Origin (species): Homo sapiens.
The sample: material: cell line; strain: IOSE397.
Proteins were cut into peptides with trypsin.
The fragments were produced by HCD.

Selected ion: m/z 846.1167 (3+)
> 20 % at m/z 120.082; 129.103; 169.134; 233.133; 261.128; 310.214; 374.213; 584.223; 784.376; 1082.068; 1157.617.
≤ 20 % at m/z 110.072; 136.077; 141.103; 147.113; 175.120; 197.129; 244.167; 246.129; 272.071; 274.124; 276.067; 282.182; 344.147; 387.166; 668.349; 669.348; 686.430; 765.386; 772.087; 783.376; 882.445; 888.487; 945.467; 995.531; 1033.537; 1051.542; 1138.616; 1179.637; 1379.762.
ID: M[Oxidation]IIPSLEELDSLKYSDLQNLAK (prob. 0.90)
Error: +5.5 ppm | From protein: Nucleolar and spindle-associated protein 1 (NUSAP1, Q9BXS6) | Position in protein: 1-22 | Species: Homo sapiens | Order not shown by the fragments: M1-I2, S5-D10, S11-L12, S15-D16, L17-A21
Annotated peaks: 129.103 [y1-H2O], 136.077 [immonium Y], 147.113 [y1], 197.129 [b2-CH4SO], 233.133 [a2], 261.128 [b2], 310.214 [b3-CH4SO], 374.213 [b3], 669.348 [PSLEEL internal], 686.430 [y6], 888.487 [y8], 1033.537 [y18²⁺], 1051.542 [y9], 1082.068 [y19²⁺], 1138.616 [y20²⁺], 1179.637 [y10], 1379.762 [y12]